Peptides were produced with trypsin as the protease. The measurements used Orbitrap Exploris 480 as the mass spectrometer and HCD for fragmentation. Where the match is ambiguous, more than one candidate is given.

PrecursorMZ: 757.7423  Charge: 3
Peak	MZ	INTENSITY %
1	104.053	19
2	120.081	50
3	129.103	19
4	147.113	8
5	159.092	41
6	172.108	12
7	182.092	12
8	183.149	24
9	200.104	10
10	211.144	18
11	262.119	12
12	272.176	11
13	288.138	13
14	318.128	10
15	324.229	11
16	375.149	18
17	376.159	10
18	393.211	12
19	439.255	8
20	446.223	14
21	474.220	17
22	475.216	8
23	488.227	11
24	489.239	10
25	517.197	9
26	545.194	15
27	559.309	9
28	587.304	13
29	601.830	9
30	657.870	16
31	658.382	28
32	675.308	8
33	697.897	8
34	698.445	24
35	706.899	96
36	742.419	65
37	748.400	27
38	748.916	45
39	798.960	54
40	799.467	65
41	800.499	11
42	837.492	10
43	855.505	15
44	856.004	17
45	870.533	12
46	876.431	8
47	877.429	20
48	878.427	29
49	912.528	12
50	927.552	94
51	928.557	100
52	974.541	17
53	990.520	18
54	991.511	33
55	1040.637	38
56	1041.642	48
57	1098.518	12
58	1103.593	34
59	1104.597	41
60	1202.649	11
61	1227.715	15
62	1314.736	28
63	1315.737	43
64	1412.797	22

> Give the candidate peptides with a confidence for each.
ADFNNLLAPLVEHTINFSKK
How sure: very strong, 99%
Could also be: none

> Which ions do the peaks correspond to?
y12++ (706.899), y14++ isotope (799.467), y13++ (742.419), y14++ (798.960), F immonium (120.081), y11 (1315.737), y9 isotope (1104.597), y9 (1103.593), y11++ (658.382), y12 (1412.797), y1-H2O (129.103), y15++ isotope (856.004), y8 (974.541), b5-NH3 (545.194), y15++ (855.505), y16++ (912.528), y10 (1202.649), y7 (837.492), y10++ (601.830), internal-PLVE (439.255), y12-H2O++ (697.897), y1 (147.113), b6 (675.308)

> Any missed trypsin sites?
No cut occurred after K19, so the count is 1.

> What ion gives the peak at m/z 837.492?
That peak, m/z 837.492, is y7: the last 7 residues (TINFSKK), charge 1+.